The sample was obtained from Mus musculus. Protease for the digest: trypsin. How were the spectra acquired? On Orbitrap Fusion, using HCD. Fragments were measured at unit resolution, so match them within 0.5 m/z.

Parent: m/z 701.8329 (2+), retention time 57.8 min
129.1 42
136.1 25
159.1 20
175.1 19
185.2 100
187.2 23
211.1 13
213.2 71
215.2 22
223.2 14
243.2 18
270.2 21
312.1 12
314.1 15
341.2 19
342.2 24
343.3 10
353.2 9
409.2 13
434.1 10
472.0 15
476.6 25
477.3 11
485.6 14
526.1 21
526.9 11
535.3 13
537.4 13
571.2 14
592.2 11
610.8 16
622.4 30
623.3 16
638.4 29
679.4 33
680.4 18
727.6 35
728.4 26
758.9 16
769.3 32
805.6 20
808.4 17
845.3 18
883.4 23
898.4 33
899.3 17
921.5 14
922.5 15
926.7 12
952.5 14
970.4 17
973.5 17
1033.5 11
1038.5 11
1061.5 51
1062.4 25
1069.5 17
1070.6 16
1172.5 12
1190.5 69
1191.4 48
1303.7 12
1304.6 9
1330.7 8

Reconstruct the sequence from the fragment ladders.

A neutral mass of 1401.651 Da follows from the precursor at m/z 701.8329 with charge 2+.

In the y series, reading runs from the C-terminus and begins at water plus a proton (19.018):
y ion 409.2: +390.2 = a stretch of undetermined residues
y ion 537.4: +128.2 = K/Q
y ion 638.4: +101.0 = T
y ion 769.3: +130.9 = M
y ion 898.4: +129.1 = E
y ion 1061.5: +163.1 = Y
y ion 1190.5: +129.0 = E
y ion 1303.7: +113.2 = L/I
From: last y ion; to: whole peptide (MH+); difference: 99.0 = V

b series, N-terminal end first, starting from the mass of a proton (1.007):
b2 213.2: +212.2 = possibly D + P, or L/I + V
b3 342.2: +129.0 = E

So far the sequence reads VLEYEMT(K/Q)[390.2 Da], with masses in place of the unread parts. L stands for leucine or isoleucine, which have the same mass.

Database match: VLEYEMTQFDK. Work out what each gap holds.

- FDK: calculated 390.190, observed 390.2
The whole peptide comes to 1401.649 Da, against 1401.651 measured.

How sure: high
Matched peaks:
a2: 185.2
b2: 213.2
y9: 1190.5
y8: 1061.5
y9 13C: 1191.4
y1-H2O: 129.1
y7: 898.4
y6: 769.3
y5: 638.4
immonium Y: 136.1
y8 13C: 1062.4
b3: 342.2
y7 13C: 899.3
a3: 314.1
y4: 537.4
y3: 409.2
y10: 1303.7
y9-H2O: 1172.5
a4: 477.3
y10 13C: 1304.6